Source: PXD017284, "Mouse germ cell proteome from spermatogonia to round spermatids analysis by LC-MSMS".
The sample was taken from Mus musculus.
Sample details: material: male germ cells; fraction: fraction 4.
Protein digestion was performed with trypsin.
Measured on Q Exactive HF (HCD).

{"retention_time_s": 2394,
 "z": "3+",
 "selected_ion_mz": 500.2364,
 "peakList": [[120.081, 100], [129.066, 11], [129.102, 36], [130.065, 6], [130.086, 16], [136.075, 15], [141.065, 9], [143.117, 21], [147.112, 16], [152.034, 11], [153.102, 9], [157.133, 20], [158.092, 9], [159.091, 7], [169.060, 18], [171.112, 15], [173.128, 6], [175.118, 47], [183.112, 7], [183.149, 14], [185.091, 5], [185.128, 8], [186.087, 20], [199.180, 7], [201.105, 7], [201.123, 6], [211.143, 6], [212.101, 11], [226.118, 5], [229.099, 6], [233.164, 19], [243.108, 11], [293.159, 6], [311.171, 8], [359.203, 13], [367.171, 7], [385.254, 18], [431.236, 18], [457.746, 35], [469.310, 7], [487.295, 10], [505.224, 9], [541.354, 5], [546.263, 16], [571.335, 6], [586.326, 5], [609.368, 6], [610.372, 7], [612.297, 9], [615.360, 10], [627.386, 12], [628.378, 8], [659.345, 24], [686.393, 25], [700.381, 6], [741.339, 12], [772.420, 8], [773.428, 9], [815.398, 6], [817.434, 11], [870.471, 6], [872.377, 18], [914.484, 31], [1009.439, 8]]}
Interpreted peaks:
ion	m/z
immonium F	120.08
y1	175.12
a2	233.16
y6	872.38
y5	741.34
y7++	505.22
y4	612.30
y1-NH3	158.09
y7	1009.44
immonium W	159.09
internal-TQH	367.17
Likeliest peptide: FLTQHMEWNHR
How sure: 99%
Elemental formula: C67H95N21O17S
Calculated mass: 1497.6936 Da
Precursor mass error: -4.1 ppm
Explained intensity: 28%
Taxon: Mus musculus
Observed mass: 1497.687 Da
Order not fixed by the main ion series: F1-Q4, W8-H10
Probably co-isolated: GQGILDPMAQKPSR, 3+, precursor 499.93. Ions: b2 186.09, b3 243.11, y3 359.20, y4 487.30, y6 686.39, y7 817.43, y8 914.48